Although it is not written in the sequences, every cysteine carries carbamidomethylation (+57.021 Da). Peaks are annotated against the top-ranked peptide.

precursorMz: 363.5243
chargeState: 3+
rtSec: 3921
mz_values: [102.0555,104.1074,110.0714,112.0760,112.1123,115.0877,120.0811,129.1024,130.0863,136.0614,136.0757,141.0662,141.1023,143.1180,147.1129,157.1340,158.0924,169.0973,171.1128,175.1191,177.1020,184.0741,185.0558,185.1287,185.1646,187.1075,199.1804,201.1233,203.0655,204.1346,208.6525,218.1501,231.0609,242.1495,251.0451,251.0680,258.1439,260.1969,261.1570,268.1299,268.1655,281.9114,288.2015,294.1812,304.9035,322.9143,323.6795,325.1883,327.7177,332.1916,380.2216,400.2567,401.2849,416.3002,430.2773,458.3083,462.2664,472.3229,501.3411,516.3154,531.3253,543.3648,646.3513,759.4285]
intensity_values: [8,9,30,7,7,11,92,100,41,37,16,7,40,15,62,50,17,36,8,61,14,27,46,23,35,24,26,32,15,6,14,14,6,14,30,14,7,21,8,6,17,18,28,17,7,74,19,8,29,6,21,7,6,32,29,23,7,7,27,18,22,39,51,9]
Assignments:
ion	m/z
y1 +K	147.1129
y3 +LR	416.3002
y3++	208.6525
y4 +D	531.3253
y5 +D	646.3513
y5++	323.6795
y6 +I	759.4285
y6++	380.2216
b2 +DD	231.0609
y1-H2O	129.1024
y1-NH3	130.0863
a2	203.0655
Best match: DDVIDDLRK (prob. 99%)
Modifications: none
Formula: C45H77N13O18
Calculated mass: 1087.5510 Da
Precursor mass error: +0.1 ppm
Intensity explained: 25%
Taxon: Chlorella vulgaris
Measured neutral mass: 1087.551 Da
Order not fixed by the main ion series: L7-R8

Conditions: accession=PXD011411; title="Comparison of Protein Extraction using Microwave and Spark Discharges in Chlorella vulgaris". The biological source of the sample is Chlorella vulgaris. Recorded for this sample: material: whole cells; treatment: spark discharge; extract: pellet; time: directly processed. enzyme=trypsin. Instrument = Q Exactive; fragmentation = HCD.